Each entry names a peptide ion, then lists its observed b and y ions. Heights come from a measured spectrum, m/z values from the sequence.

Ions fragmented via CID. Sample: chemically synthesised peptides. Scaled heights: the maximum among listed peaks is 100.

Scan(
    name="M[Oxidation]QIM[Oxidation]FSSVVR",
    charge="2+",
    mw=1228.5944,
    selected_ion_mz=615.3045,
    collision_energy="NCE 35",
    mzs=[175.12, 274.19, 276.10, 373.26, 389.19, 421.22, 460.29, 477.76, 536.22, 541.79, 547.32, 683.29, 694.39, 770.32, 841.42, 857.35, 954.51, 956.42, 1055.49, 1082.57],
    intensities=[3, 13, 22, 8, 41, 2, 22, 10, 25, 5, 40, 10, 51, 8, 100, 5, 76, 8, 9, 6],
    annotation=["y1", "y2", "b2", "y3", "b3", "y7^2", "y4", "y8^2", "b4", "y9^2", "y5", "b5", "y6", "b6", "y7", "b7", "y8", "b8", "b9", "y9"]
)

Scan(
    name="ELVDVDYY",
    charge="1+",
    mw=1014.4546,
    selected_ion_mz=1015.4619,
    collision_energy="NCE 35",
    mzs=[342.20, 457.23, 556.30, 559.24, 671.32, 674.27, 773.34, 834.39, 886.42],
    intensities=[2, 13, 22, 2, 29, 14, 7, 100, 2],
    annotation=["b3", "b4", "b5", "y4", "b6", "y5", "y6", "b7", "y7"]
)

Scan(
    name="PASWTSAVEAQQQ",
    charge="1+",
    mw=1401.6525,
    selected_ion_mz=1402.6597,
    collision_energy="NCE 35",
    mzs=[442.21, 474.23, 543.26, 603.27, 630.29, 701.33, 702.34, 773.38, 800.39, 860.41, 929.44, 961.46, 1000.47, 1128.53, 1147.54, 1234.57, 1256.59],
    intensities=[2, 3, 6, 4, 3, 15, 9, 5, 40, 11, 44, 10, 49, 69, 9, 11, 100],
    annotation=["b4", "y4", "b5", "y5", "b6", "b7", "y6", "y7", "b8", "y8", "b9", "y9", "b10", "b11", "y10", "y11", "b12"]
)

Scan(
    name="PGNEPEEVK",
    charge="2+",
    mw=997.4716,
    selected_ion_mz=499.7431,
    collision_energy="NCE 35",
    mzs=[147.11, 155.08, 246.18, 269.12, 301.16, 375.22, 398.17, 422.71, 451.22, 601.32, 624.26, 730.36, 753.30, 844.40, 852.37, 901.43],
    intensities=[5, 6, 36, 14, 3, 8, 57, 2, 1, 100, 9, 13, 47, 32, 18, 34],
    annotation=["y1", "b2", "y2", "b3", "y5^2", "y3", "b4", "y7^2", "y8^2", "y5", "b6", "y6", "b7", "y7", "b8", "y8"]
)

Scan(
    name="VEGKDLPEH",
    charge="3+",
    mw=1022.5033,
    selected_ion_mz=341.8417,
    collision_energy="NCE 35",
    mzs=[156.08, 191.59, 229.12, 265.13, 321.68, 382.17, 398.20, 414.23, 434.72, 462.72, 495.26, 529.26, 610.28, 642.35],
    intensities=[6, 5, 15, 3, 8, 17, 100, 3, 1, 64, 3, 2, 3, 1],
    annotation=["y1", "y3^2", "b2", "b5^2", "b6^2", "y3", "y7^2", "b4", "b8^2", "y8^2", "y4", "b5", "y5", "b6"]
)

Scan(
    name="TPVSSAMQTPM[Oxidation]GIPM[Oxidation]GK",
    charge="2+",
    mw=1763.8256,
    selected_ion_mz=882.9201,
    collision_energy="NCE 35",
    mzs=[298.18, 351.17, 385.21, 448.22, 472.24, 482.24, 543.28, 546.26, 561.31, 611.79, 618.33, 647.30, 674.32, 690.82, 734.34, 765.36, 783.87, 802.38, 832.40, 862.42, 903.42, 963.46, 1091.52, 1147.51, 1204.53, 1222.56, 1293.60, 1317.62, 1380.63, 1467.66, 1561.71, 1566.73, 1618.73],
    intensities=[2, 2, 5, 100, 3, 1, 5, 1, 4, 2, 6, 4, 6, 2, 6, 3, 5, 13, 3, 45, 13, 24, 14, 5, 4, 12, 6, 86, 6, 7, 3, 1, 2],
    annotation=["b3", "y3", "b4", "y4", "b5", "y9^2", "b6", "y10^2", "y5", "y11^2", "y6", "y12^2", "b7", "y13^2", "y14^2", "y7", "y15^2", "b8", "y16^2", "y8", "b9", "y9", "y10", "b11", "b12", "y11", "y12", "b13", "y13", "y14", "b15", "y15", "b16"]
)